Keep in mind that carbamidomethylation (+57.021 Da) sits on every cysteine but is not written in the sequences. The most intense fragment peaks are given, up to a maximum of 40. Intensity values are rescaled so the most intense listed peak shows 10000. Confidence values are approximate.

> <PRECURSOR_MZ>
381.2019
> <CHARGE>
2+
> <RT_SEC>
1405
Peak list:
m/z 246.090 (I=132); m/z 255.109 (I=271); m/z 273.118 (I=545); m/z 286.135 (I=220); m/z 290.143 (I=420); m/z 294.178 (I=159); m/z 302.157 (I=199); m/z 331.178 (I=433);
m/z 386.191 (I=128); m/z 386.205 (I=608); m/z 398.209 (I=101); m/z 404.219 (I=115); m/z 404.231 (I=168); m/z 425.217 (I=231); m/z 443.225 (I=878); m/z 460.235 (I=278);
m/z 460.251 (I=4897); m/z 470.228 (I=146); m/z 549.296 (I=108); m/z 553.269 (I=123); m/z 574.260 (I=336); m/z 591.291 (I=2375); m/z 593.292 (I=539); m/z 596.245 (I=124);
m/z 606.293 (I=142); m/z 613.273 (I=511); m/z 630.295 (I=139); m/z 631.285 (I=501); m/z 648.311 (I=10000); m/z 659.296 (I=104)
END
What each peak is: int(GMG) at 246.090, y2-NH3 at 273.118, y2 at 290.143, b3 at 302.157, y3-NH3 at 386.205, y4-NH3 at 443.225, y4 at 460.251, y5-NH3 at 574.260, y5 at 591.291, y6-H2O at 630.295, y6-NH3 at 631.285, y6 at 648.311
Peptide matches:
* LGMGLDR - confident
Calculated mass: 760.3902 Da; Precursor error: -1.2 ppm; Cleavages seen: 4 of 6; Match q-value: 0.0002; Protein's organism: Caulobacter vibrioides; Measured neutral mass: 760.389 Da; Residues whose order the peaks leave open: G4-L5, D6-R7

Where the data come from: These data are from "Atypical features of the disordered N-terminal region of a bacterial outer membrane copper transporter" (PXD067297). The sample is from Caulobacter vibrioides NA1000. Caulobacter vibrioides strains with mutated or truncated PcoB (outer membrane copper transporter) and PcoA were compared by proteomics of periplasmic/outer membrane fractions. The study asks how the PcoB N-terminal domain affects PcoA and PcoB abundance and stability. Sample conditions: strain: NA1000; medium: PYE. Digestion protease: trypsin. Measured on timsTOF Pro.